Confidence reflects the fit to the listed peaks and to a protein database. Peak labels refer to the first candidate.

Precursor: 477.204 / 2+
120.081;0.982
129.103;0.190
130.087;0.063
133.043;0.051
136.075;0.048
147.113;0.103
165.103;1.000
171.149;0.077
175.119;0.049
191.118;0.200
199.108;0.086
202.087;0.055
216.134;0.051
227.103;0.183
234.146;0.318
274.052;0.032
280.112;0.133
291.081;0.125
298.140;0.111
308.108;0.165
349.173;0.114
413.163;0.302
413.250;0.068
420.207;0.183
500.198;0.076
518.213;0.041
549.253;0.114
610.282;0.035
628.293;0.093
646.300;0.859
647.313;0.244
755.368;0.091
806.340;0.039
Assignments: 147.11: y1; 234.15: y2; 349.17: y3; 420.21: y4; 549.25: y5; 646.30: y6; 806.34: y7; 308.11: b2; 129.10: y1-H2O; 130.09: y1-NH3; 216.13: y2-H2O; 628.29: y6-H2O; 280.11: a2; 199.11: internal PE-CO; 227.10: internal PE; 298.14: internal PEA; 500.20: internal PEADS; 120.08: imm. F; 133.04: imm. C(cam)
Putative peptide: FC(cam)PEADSK (99%)
Elemental formula: C40H60N10O15S
Calculated mass: 952.3960 Da
Bonds covered: 7 of 7
Taxon: Rattus norvegicus
Observed mass: 952.393 Da

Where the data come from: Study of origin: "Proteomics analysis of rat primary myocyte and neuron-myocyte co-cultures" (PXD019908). The sample was sourced from Rattus norvegicus. Cleavage enzyme: trypsin. Spectra from Q Exactive.